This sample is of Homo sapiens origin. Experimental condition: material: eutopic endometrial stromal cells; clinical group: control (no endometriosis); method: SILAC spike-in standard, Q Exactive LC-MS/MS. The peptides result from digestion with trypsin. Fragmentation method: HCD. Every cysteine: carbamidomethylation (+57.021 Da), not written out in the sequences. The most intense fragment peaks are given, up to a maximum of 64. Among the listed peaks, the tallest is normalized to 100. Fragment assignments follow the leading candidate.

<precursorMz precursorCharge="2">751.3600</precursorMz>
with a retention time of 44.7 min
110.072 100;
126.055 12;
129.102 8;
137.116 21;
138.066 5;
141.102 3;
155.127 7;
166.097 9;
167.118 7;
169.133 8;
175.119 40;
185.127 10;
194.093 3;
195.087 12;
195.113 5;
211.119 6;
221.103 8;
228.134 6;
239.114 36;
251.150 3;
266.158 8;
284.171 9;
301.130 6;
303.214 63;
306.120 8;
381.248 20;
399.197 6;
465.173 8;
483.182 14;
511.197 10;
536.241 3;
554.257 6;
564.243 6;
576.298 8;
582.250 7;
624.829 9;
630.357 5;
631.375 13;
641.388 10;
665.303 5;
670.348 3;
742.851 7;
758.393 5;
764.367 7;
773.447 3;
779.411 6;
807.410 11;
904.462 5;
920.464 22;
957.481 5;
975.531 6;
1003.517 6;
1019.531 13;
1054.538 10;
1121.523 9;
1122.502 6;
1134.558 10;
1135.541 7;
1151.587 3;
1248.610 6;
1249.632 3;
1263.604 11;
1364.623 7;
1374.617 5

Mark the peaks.
mz,ion
175.119,y1 +R
303.214,y2 +K
665.303,y5 +CSD
764.367,y6 +V
920.464,y8 +GV
1019.531,y9 +V
1134.558,y10 +D
1263.604,y11 +E
239.114,b2 +HT
483.182,b4 +ED
582.250,b5 +V
221.103,b2-18
465.173,b4-18
564.243,b5-18
211.119,a2
554.257,a5
742.851,precursor-17^2+
110.072,immonium H

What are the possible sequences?
HTEDVGVVCSDKR
Reliability: 99%